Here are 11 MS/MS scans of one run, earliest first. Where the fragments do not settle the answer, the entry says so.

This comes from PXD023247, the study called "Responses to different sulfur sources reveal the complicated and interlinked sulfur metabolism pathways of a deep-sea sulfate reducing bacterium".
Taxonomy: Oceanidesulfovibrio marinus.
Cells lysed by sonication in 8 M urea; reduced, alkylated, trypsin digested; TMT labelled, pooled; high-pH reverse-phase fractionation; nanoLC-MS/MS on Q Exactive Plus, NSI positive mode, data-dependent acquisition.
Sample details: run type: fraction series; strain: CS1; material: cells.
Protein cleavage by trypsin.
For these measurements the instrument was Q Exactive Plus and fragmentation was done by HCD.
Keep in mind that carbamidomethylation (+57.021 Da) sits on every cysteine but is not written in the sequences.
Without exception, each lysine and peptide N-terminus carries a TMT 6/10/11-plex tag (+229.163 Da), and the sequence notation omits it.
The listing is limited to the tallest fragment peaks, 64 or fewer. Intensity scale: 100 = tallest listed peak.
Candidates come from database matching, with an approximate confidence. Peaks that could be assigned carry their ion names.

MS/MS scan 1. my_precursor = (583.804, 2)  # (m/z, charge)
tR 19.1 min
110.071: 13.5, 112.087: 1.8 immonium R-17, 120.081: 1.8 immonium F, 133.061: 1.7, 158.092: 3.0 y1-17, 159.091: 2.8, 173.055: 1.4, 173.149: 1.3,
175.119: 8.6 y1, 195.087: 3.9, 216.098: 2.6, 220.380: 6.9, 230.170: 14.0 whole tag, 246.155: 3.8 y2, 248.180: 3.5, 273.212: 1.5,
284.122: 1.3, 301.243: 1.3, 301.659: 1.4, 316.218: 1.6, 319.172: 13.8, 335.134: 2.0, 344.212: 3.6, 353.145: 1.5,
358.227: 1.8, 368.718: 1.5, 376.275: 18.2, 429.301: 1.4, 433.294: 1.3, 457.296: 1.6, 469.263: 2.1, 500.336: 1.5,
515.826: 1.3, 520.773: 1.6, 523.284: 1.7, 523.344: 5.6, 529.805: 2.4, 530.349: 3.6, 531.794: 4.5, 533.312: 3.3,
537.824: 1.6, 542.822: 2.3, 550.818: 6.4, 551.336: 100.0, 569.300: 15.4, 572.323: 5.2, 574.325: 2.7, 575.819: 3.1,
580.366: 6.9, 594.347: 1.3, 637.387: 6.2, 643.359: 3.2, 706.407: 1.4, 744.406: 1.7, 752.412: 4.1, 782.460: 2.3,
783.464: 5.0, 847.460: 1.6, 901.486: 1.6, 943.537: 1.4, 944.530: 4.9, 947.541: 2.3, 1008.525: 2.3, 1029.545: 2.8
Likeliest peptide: DAGFATEAR
Posterior probability: 90%
Next best: none

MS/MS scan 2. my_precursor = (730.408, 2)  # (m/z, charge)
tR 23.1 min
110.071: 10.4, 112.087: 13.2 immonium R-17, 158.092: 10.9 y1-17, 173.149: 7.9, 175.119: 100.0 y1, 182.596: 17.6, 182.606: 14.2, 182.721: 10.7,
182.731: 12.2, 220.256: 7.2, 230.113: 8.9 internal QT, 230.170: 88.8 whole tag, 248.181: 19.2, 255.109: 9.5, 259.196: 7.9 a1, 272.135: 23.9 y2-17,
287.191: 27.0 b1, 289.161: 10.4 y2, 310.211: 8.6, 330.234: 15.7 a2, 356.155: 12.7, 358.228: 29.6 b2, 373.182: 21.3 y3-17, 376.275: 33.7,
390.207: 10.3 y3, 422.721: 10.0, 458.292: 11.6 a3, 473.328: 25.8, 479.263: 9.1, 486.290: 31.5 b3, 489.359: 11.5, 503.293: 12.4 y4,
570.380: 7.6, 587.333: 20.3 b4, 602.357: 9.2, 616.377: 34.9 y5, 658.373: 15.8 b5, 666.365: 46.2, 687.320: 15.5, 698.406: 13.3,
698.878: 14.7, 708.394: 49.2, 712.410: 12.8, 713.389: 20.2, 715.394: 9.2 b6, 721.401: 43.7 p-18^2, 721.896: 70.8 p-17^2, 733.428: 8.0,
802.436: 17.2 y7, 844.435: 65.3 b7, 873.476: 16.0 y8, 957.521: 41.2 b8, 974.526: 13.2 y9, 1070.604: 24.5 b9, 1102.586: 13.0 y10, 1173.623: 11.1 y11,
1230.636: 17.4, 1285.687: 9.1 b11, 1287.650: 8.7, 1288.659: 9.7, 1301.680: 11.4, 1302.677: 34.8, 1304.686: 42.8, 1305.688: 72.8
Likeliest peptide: GAQTAGEILTNR
Posterior probability: 99%
Next best: none

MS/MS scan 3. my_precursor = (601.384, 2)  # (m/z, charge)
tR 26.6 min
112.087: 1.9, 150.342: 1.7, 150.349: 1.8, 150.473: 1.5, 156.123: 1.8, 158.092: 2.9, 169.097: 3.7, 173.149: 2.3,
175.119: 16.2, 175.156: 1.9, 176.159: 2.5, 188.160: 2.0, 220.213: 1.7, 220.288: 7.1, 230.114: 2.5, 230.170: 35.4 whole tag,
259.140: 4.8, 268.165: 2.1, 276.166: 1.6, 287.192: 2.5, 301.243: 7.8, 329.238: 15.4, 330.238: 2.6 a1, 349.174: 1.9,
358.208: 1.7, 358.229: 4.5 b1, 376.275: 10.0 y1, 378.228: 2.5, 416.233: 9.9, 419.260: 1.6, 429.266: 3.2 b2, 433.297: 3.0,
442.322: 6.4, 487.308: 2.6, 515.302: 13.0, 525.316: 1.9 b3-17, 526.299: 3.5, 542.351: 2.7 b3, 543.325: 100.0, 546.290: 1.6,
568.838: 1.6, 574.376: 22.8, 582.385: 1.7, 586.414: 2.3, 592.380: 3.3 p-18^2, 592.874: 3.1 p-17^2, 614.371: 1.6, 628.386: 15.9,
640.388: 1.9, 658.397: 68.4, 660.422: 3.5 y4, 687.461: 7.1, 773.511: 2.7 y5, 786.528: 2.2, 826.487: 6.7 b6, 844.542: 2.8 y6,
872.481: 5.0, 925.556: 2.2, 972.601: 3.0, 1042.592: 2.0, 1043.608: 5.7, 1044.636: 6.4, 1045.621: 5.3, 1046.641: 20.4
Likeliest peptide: QALGLNK
Posterior probability: 90%
Next best: none
Probable co-eluting peptide: VLTDPAVTR, charge 2, m/z 600.86; its peaks: y1 175.119, y2 276.166, b2 442.322, y5 543.325, b4 658.397, y8 872.481, b7 925.556

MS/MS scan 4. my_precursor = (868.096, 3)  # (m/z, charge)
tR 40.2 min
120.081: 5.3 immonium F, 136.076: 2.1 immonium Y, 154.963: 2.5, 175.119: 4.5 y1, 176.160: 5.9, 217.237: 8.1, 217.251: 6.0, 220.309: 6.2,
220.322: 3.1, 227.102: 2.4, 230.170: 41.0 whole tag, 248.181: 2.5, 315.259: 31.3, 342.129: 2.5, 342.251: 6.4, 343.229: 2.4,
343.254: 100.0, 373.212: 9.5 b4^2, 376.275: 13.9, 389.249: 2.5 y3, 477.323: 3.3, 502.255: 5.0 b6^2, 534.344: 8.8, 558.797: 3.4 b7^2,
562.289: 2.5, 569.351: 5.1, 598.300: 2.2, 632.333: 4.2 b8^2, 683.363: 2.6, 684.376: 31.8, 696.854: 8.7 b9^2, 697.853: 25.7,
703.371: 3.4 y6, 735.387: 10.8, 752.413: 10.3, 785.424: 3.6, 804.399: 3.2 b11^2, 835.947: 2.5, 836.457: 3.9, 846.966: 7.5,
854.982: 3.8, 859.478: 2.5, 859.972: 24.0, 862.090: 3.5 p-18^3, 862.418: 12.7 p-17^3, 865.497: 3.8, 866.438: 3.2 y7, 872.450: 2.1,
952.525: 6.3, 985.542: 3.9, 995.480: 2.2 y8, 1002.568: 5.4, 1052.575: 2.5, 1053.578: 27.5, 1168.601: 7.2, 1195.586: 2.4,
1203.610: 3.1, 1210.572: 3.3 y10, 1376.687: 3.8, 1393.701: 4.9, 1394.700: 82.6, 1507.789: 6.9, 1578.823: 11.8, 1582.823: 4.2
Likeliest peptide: FRPDEEIFETNEYNAETLR
Posterior probability: 90%
Next best: none

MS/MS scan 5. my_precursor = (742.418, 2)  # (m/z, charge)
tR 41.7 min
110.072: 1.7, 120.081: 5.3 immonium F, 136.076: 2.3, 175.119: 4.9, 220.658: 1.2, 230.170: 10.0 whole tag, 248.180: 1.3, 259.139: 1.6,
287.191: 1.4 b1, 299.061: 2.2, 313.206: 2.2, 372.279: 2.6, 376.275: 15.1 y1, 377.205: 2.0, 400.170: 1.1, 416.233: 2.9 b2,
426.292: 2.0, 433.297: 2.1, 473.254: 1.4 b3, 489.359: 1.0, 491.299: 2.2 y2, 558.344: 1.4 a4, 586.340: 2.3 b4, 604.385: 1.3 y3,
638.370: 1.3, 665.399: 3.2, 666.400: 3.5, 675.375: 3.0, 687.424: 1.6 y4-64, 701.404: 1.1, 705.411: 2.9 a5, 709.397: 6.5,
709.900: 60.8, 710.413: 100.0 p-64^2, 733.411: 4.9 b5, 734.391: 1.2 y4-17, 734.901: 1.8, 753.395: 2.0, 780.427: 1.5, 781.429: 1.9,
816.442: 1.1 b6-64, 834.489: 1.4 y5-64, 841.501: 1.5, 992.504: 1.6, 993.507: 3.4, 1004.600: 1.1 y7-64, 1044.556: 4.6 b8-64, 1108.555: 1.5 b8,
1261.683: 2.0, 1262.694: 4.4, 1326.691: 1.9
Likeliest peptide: GEGLFM(+15.99)LDK
Posterior probability: 90%
Next best: none

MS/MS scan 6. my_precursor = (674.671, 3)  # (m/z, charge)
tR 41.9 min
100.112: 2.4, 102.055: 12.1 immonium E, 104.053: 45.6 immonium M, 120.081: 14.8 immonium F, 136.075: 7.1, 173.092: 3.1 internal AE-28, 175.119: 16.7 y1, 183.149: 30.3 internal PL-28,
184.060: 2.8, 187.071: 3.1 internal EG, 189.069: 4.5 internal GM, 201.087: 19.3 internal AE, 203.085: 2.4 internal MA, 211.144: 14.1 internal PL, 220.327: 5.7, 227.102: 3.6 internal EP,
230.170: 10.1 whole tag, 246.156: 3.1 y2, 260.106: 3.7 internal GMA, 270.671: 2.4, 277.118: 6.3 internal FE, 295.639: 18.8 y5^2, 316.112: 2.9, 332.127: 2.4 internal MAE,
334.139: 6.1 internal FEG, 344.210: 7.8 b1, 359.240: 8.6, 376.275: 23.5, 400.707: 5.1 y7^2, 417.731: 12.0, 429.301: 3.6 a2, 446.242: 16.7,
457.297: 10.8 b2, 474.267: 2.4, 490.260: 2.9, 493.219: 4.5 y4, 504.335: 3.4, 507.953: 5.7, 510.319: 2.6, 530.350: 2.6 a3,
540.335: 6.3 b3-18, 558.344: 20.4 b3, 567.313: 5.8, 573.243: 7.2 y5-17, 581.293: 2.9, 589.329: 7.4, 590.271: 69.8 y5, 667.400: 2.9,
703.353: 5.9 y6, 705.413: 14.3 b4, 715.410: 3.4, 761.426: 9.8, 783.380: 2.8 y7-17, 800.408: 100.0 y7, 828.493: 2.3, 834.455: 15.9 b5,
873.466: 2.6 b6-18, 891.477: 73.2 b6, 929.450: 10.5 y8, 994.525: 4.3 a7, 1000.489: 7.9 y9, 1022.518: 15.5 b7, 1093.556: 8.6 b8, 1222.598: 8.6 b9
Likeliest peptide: NITFEGMAEPLPSCAR
Posterior probability: 99%
Next best: none

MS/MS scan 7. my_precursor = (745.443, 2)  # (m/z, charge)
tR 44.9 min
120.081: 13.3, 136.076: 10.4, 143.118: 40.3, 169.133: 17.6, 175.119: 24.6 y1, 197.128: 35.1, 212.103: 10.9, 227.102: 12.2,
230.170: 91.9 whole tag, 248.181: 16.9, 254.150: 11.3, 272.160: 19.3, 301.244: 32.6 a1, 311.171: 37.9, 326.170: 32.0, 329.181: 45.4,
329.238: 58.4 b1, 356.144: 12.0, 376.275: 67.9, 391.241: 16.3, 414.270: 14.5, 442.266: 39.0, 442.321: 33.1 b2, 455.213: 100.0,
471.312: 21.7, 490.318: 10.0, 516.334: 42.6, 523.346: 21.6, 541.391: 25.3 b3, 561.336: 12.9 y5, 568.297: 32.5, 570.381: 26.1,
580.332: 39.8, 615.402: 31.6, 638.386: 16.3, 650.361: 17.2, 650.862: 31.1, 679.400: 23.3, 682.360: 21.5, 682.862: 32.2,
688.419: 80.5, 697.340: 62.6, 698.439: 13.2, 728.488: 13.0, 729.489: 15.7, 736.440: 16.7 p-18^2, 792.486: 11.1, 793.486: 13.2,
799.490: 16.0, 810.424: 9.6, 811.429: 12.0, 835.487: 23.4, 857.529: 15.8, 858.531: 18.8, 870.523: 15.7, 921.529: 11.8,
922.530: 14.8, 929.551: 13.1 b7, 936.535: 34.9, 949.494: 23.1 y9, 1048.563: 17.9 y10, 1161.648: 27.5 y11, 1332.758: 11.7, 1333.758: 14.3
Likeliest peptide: VLVTASEVLSSR
Posterior probability: 90%
Next best: none

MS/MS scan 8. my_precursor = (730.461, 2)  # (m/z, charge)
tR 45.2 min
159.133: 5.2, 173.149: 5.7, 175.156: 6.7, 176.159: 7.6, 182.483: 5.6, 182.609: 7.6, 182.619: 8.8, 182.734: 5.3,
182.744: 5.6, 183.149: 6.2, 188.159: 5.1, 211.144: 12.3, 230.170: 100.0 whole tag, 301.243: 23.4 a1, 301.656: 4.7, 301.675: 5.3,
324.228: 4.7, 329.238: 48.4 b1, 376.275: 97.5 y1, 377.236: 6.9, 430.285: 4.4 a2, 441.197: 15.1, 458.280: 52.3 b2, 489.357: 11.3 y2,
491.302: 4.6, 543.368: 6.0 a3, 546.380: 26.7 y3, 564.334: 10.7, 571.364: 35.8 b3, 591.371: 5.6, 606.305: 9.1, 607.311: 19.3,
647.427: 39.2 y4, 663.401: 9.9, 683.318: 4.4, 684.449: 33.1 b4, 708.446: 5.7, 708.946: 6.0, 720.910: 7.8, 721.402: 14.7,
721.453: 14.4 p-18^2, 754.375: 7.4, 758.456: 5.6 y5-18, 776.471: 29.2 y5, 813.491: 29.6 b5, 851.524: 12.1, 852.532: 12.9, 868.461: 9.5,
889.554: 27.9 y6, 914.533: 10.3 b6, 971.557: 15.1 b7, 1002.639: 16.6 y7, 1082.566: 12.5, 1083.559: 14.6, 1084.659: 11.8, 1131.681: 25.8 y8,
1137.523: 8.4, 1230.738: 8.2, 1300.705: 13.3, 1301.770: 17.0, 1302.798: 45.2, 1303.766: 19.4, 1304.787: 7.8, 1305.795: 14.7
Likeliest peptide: VELLETGIK
Posterior probability: 99%
Next best: none

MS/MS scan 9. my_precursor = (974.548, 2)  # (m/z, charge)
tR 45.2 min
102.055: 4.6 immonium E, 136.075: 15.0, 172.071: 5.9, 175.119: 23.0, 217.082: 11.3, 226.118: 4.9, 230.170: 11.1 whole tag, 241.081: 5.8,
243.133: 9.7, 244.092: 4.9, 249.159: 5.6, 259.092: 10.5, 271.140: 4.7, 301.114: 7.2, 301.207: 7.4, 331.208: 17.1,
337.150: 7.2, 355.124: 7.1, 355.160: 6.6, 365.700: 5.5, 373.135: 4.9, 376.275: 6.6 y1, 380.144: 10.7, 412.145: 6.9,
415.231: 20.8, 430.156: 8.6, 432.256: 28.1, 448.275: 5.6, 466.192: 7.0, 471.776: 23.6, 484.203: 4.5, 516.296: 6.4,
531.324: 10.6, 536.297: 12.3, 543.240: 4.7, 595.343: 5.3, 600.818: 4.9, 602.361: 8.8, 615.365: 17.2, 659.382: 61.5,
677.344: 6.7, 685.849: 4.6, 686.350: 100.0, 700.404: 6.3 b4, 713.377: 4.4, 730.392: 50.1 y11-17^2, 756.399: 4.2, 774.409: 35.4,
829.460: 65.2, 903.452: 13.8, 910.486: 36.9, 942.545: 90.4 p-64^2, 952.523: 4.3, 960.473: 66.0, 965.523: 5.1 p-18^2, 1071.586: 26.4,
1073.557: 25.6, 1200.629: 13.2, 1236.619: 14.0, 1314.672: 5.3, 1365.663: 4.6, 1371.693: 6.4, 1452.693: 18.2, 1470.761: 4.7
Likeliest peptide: ELLDNM(+15.99)LGEALQK
Posterior probability: 55%
Next best: none

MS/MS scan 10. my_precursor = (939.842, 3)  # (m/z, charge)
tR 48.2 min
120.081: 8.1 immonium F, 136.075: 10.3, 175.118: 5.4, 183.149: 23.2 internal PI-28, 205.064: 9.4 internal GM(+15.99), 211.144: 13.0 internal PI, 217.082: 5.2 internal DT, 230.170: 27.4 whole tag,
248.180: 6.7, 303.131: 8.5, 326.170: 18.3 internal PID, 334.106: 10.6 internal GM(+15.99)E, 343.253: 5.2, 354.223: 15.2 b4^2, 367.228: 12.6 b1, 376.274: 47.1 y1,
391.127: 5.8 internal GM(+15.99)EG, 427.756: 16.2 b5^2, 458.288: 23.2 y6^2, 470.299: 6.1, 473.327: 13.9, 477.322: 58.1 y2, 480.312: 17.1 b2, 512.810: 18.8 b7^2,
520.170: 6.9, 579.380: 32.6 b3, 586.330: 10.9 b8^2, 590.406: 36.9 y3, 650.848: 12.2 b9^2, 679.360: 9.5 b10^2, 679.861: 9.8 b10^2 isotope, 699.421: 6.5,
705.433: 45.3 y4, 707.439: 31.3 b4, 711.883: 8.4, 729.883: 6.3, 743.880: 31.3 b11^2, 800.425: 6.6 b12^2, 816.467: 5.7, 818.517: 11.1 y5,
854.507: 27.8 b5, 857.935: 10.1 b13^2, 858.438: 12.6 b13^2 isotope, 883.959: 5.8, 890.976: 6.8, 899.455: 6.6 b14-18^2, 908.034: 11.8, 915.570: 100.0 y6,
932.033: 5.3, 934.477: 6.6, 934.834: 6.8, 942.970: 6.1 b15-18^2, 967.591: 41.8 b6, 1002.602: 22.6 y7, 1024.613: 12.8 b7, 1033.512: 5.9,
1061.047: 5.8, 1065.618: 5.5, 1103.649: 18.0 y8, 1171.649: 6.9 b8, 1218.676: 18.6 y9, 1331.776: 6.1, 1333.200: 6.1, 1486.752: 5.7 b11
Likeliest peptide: HLVQFIGM(+15.99)EGELDTSPIDITK
Posterior probability: 99%
Next best: none

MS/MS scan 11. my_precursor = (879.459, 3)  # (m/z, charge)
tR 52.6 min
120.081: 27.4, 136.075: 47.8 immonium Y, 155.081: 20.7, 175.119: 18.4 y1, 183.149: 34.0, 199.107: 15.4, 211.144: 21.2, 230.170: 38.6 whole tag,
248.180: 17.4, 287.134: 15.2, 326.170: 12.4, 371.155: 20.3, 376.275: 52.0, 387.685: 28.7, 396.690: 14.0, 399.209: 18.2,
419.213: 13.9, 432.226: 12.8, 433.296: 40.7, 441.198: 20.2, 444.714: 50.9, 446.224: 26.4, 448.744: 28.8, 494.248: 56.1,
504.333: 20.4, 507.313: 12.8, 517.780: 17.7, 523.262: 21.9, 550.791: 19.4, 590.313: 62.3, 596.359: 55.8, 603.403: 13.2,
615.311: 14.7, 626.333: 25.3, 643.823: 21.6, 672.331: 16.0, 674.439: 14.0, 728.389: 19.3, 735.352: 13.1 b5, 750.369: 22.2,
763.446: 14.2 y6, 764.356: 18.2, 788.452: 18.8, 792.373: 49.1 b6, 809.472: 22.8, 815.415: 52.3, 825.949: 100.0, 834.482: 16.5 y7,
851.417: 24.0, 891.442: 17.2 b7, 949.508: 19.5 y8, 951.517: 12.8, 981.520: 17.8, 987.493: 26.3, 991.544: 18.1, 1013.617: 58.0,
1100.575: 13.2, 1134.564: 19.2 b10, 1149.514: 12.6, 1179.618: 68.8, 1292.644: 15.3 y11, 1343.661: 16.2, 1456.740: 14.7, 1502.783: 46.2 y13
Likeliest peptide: AAM(+15.99)DTGVATAPIDDLDAYALQLR
Posterior probability: 90%
Next best: none
Probable co-eluting peptide: HDFVCVIEGGLPTGDGGVYGK, charge 3, m/z 879.12; its peaks: y1 376.275, y2 433.296, y3 596.359, b4 728.389, y6 809.472, y8 981.520, b6 987.493, b7 1100.575, y10 1179.618, b10 1343.661, b11 1456.740